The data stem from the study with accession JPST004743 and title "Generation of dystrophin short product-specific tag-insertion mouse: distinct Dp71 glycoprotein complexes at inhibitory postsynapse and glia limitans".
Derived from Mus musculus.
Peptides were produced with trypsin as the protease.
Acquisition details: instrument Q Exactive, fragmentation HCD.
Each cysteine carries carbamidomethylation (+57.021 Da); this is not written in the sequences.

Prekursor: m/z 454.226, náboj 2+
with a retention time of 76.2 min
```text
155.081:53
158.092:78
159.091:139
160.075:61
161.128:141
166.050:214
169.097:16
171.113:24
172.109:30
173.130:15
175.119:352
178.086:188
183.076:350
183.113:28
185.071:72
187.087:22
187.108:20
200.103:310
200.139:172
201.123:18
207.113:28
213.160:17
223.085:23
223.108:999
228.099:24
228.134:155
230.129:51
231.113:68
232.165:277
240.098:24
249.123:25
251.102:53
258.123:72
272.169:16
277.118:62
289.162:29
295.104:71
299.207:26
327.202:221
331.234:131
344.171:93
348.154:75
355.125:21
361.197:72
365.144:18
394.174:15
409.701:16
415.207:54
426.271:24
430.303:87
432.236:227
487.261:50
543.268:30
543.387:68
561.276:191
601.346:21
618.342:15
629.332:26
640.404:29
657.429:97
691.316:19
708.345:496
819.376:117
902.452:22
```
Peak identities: y1-17 = 158.092; imm(W) = 159.091; a2 = 172.109; y1 = 175.119; b2-17 = 183.076; b2 = 200.103; y2-17 = 344.171; int. FEA = 348.154; y2 = 361.197; y6-18(2+) = 409.701; y3-17 = 415.207; y3 = 432.236; y4-18 = 543.268; y4 = 561.276; y5-17 = 691.316; y5 = 708.345; y6-17 = 819.376
Top candidate: AQFEAWR
Estimated probability: 99%
Also possible: none found
Elemental formula: C42H58N12O11
Explained intensity: 40%
Bonds covered: 5 of 6
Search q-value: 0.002
Protein match: PAX3- and PAX7-binding protein 1 (Paxbp1, P58501)
Position in protein: 602-608
Measured neutral mass: 906.437 Da